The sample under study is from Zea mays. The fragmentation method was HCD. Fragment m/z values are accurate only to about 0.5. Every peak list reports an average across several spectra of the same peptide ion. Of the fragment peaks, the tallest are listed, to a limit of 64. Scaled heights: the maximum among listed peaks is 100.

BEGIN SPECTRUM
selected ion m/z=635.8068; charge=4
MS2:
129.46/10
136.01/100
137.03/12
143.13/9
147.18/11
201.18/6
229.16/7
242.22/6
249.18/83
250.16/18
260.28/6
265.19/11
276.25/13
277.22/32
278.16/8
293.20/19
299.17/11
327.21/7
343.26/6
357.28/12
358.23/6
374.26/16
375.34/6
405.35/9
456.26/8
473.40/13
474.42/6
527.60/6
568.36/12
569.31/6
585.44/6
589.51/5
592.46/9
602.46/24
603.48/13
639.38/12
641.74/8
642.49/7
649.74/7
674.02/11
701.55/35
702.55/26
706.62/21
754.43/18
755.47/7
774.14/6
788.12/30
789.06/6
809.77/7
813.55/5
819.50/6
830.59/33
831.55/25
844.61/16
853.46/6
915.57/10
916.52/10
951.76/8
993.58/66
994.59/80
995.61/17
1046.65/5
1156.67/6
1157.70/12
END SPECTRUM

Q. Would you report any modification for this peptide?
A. Nope.

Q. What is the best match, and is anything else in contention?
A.
1. IDYRPSAQDVHEYLVDAYETR: secure

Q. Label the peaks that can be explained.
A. imm. Y 136.01, b13²⁺ 788.12, b12²⁺ 706.62, y6 754.43, b3-H2O 374.26, b14²⁺ 844.61, y2 276.25, y4 568.36, y5 639.38, y3 405.35, b16²⁺ 951.76, b11²⁺ 641.74, b2 229.16, y6+i 755.47, y19²⁺ 1156.67, y7 853.46, a2 201.18, b9 1046.65